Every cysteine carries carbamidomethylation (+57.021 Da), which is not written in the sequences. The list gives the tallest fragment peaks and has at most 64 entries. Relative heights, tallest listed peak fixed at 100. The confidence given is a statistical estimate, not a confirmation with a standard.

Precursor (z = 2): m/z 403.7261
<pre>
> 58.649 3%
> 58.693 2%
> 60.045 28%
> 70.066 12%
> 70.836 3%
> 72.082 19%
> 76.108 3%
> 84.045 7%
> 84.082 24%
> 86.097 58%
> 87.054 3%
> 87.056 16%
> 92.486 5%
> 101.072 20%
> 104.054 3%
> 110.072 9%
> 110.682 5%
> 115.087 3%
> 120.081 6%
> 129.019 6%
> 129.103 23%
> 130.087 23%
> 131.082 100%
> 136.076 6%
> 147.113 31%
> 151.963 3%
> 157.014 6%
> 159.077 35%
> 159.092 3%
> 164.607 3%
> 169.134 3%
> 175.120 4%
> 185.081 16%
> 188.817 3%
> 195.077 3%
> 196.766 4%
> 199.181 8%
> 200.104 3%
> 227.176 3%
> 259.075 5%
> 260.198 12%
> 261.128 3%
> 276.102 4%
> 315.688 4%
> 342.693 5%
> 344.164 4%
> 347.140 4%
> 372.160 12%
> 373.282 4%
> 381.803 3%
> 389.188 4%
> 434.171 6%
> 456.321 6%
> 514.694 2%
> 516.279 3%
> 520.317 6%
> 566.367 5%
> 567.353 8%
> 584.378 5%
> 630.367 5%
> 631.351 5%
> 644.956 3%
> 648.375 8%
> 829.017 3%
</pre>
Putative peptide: SAQM(+15.99)ILK
Estimated confidence: high
Modifications: oxidation on M4; Elemental formula: C34H63N9O11S; Calculated mass: 805.4368 Da; Mass error: +1.1 ppm; Explained intensity: 68%; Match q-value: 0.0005; Species: Dicentrarchus labrax; Observed mass: 805.438 Da
What each peak is: 131.082 -> a2 | 86.097 -> imm L/I | 159.077 -> b2 | 147.113 -> y1 | 60.045 -> a1 | 84.082 -> imm K-NH3 | 129.103 -> y1-H2O | 130.087 -> y1-NH3 | 101.072 -> imm Q | 260.198 -> y2 | 199.181 -> int IL-CO | 648.375 -> y5 | 84.045 -> imm Q-NH3 | 434.171 -> b4 | 520.317 -> y4 | 456.321 -> y4-CH4SO | 584.378 -> y5-CH4SO | 631.351 -> y5-NH3 | 276.102 -> int QM(+15.99) | 389.188 -> int QM(+15.99)I | 347.140 -> int AQM(+15.99) | 373.282 -> y3 | 227.176 -> int IL | 200.104 -> int AQ | 261.128 -> int M(+15.99)I | 104.054 -> imm M

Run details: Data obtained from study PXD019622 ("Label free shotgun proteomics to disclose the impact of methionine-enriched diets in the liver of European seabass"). Organism: Dicentrarchus labrax. enzyme=trypsin. MS instrument: Q Exactive.